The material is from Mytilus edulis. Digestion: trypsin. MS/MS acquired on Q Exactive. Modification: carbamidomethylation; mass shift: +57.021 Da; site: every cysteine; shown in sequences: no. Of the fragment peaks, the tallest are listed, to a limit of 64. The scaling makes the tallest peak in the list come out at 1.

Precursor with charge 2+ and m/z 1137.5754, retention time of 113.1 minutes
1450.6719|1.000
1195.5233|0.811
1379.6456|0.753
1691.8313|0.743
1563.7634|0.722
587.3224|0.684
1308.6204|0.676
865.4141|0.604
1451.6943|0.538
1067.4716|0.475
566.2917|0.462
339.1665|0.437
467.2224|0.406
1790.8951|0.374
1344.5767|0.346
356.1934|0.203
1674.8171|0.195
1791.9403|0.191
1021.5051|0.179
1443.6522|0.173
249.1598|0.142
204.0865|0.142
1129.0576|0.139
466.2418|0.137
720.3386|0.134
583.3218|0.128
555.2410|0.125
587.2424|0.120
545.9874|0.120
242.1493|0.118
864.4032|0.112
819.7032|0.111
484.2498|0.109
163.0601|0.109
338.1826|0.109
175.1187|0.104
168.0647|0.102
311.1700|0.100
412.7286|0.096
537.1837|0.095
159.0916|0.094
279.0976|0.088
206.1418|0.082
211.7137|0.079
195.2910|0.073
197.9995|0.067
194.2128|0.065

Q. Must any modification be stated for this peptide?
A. Modifications to report: none.

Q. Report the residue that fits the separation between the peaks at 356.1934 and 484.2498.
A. Observed 128.0564, residue mass 128.0586, matched to glutamine (Q).

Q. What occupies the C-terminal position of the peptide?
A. Arginine, symbol R.

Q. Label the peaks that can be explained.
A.
175.12 → y1 +R
587.32 → y5
865.41 → y7 +YD
1067.47 → y9 +SD
1195.52 → y10 +Q
1308.62 → y11 +I
1379.65 → y12 +A
1450.67 → y13 +A
1563.76 → y14 +L
1691.83 → y15 +Q
1790.90 → y16 +V
356.19 → b3 +QNL
484.25 → b4 +Q
583.32 → b5 +V
1674.82 → y15-NH3
338.18 → b3-H2O
339.17 → b3-NH3
466.24 → b4-H2O
467.22 → b4-NH3
566.29 → b5-NH3
1129.06 → precursor-NH3++
242.15 → int(LQ)
279.10 → int(DY)

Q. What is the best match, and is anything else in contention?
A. QNLQVQLAAIQSDYDNLNAR (confidence 0.99)

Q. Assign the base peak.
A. Peak at m/z 1450.6719, assigned y13: the last 13 residues (AAIQSDYDNLNAR), charge 1+.

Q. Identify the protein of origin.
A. Paramyosin (MEDL_24660, A0A8S3RM96), residues 253 to 272.

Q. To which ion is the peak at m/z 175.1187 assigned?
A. That peak, m/z 175.1187, is y1: the last residue (R), charge 1+.